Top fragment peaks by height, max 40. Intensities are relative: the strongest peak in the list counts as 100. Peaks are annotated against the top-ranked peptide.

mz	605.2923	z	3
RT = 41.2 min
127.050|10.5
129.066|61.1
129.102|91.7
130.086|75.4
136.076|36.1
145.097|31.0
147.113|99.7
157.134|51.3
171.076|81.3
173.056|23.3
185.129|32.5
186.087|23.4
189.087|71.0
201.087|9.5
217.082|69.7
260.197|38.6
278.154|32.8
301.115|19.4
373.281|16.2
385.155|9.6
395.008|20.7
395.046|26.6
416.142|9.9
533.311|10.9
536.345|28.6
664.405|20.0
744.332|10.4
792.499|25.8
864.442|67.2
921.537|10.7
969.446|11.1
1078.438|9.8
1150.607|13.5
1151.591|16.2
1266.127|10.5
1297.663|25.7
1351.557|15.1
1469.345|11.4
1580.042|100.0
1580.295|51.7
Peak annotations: {"y1": 147.113, "y2": 260.197, "y3": 373.281, "y4": 536.345, "y5": 664.405, "y6": 792.499, "y7": 921.537, "y9": 1150.607, "b2": 217.082, "y1-H2O": 129.102, "y1-NH3": 130.086, "a2": 189.087, "internal-DGQ": 301.115, "internal-DDGQ": 416.142, "internal-KQYL": 533.311, "immonium Y": 136.076}
Rank 1: TDDGQFNDEKQYLIK (confidence 99%)
Modified residues: none
Monoisotopic mass: 1812.8530 Da
Precursor error: +1.1 ppm
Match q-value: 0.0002
Source protein: Calcium-binding protein 39-like (G4VB16)
Position in protein: 328-342
Stretches of unproven order: T1-D2, D3-F6, N7-D8

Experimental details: Sample source (organism): Schistosoma mansoni. Conditions of this sample: material: esophageal fragment; time: adult, 45 days after mouse infection. Digestion enzyme: trypsin.